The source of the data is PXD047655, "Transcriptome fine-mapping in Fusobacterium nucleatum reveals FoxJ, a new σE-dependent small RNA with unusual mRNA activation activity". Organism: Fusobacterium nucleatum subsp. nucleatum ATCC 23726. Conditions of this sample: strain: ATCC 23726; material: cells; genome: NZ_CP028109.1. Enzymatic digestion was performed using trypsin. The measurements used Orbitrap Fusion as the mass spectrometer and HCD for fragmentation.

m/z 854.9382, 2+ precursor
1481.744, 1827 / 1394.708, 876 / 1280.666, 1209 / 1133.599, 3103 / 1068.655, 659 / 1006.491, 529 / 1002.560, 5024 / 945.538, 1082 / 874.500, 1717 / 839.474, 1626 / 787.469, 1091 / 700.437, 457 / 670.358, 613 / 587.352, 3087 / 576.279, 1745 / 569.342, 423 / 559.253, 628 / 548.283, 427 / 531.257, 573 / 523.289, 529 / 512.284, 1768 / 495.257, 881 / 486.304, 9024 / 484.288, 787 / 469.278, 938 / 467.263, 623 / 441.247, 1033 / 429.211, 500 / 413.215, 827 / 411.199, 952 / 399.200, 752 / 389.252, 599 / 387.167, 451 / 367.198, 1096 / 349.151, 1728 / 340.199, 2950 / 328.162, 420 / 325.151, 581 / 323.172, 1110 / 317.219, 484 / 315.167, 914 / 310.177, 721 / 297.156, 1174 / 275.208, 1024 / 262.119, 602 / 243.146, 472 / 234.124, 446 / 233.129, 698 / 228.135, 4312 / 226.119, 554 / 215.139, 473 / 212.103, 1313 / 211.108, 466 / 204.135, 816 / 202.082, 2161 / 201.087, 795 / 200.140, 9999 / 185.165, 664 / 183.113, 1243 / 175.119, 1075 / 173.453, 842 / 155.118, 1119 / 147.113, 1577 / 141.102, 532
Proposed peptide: NISNFMGASSITPNKK
Reliability: 0.99
Runners-up: none found
Modified residues: none; Calculated mass: 1707.8614 Da; Precursor error: +0.3 ppm; Protein: Bifunctional protein RfaE, domain I (rfaE, D5RFR1); Protein positions: 187-202
Ion assignments: 200.140 a2, 486.304 y4, 1002.560 y10, 228.135 b2, 1133.599 y11, 587.352 y5, 340.199 PNK internal, 202.082 SN internal, 1481.744 y14, 576.279 b5, 349.151 SNF internal, 874.500 y8, 147.113 y1, 212.103 PN internal, 1280.666 y12, 297.156 b3-H2O, 787.469 y7, 945.538 y9, 441.247 TPNK internal, 275.208 y2, 411.199 b4-H2O, 469.278 y4-NH3, 315.167 b3, 1394.708 y13, 559.253 b5-NH3, 262.119 NF internal, 389.252 y3, 429.211 b4, 215.139 IT internal, 243.146 NK internal, 211.108 b2-NH3, 700.437 y6, 234.124 NF-CO internal, 548.283 a5, 569.342 y5-H2O